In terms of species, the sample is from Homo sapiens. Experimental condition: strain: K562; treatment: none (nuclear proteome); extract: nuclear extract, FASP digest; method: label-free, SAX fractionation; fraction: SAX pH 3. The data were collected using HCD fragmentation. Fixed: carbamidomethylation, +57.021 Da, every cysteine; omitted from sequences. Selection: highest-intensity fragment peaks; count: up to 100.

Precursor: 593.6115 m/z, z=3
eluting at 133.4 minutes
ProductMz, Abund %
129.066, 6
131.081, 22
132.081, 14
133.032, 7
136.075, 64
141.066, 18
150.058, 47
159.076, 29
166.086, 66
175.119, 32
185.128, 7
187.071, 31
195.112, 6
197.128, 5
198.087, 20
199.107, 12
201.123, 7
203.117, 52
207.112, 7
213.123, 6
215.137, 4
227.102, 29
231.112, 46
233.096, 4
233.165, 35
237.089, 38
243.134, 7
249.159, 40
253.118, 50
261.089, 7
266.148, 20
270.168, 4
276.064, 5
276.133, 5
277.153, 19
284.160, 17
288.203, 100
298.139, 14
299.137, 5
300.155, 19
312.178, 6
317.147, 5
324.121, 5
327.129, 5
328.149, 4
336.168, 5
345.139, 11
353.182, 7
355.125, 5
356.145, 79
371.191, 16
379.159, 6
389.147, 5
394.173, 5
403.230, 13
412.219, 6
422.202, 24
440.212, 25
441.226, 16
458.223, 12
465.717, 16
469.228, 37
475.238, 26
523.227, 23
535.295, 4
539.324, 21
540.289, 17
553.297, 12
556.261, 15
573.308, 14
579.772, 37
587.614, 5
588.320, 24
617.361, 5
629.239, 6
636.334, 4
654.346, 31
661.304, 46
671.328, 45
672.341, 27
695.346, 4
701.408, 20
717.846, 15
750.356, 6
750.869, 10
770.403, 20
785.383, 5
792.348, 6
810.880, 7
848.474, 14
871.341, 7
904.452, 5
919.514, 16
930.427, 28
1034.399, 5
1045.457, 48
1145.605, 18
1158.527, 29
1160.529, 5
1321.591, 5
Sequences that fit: {"GTGELYLDCVMHDLR": "confident"}
Modifications: only the fixed ones
Molecular formula: C75H119N21O25S2
Calculated monoisotopic mass: 1777.8127 Da
Backbone bonds with an ion: 12 of 14
Neutral mass: 1777.813 Da
Fragment matches: 175.119 is y_1 +R, 288.203 is y_2 +L, 403.230 is y_3 +D, 540.289 is y_4 +H, 671.328 is y_5 +M, 336.168 is y_5 2+, 770.403 is y_6 +V, 930.427 is y_7 +C, 465.717 is y_7 2+, 1045.457 is y_8 +D, 523.227 is y_8 2+, 1158.527 is y_9 +L, 579.772 is y_9 2+, 1321.591 is y_10 +Y, 661.304 is y_10 2+, 717.846 is y_11 2+ +L, 810.880 is y_13 2+ +GE, 159.076 is b_2 +GT, 345.139 is b_4 +GE, 458.223 is b_5 +L, 141.066 is b_2-H2O, 198.087 is b_3-H2O, 327.129 is b_4-H2O, 440.212 is b_5-H2O, 131.081 is a_2, 317.147 is a_4, 587.614 is prec-H2O 3+, 300.155 is internal GEL, 389.147 is internal LDC, 136.075 is imm Y